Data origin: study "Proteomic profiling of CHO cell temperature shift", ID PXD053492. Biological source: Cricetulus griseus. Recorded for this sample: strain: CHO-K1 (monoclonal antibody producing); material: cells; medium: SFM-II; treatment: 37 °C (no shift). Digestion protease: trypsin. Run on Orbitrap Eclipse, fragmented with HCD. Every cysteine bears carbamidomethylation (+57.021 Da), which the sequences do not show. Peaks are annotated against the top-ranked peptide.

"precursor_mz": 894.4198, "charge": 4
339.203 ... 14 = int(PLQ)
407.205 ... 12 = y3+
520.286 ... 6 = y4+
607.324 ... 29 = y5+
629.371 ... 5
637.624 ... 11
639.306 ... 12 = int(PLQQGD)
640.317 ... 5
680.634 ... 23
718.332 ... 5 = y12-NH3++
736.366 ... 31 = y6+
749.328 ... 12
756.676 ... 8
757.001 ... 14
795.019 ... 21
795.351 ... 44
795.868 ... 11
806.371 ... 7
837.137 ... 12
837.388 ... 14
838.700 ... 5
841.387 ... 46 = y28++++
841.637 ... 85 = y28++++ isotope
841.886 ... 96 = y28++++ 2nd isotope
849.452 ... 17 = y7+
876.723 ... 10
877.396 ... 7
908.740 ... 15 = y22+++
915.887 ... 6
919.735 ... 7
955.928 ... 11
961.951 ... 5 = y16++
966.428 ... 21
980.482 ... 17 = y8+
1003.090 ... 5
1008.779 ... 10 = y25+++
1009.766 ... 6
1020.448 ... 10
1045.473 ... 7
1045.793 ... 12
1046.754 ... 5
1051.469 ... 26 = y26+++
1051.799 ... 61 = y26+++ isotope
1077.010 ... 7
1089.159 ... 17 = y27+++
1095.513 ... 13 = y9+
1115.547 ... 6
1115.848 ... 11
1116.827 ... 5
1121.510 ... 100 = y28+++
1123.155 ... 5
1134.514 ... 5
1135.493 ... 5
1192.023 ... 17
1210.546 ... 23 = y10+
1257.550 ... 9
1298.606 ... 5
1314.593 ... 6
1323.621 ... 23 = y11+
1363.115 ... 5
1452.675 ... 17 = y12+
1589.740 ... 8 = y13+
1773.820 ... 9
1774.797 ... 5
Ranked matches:
1. VIPLQQGDEREEEEGLYHELDDMLESITMR [0.99]
Modified residues: none
Elemental formula: C151H240N40O56S2
Calculated mass: 3573.6603 Da
Share of listed intensity explained: 63%
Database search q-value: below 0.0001
Protein: Fanconi anemia group I protein isoform X1 (Fanci, A0A8C2MN62)
Taxon: Cricetulus griseus
Observed mass: 3573.650 Da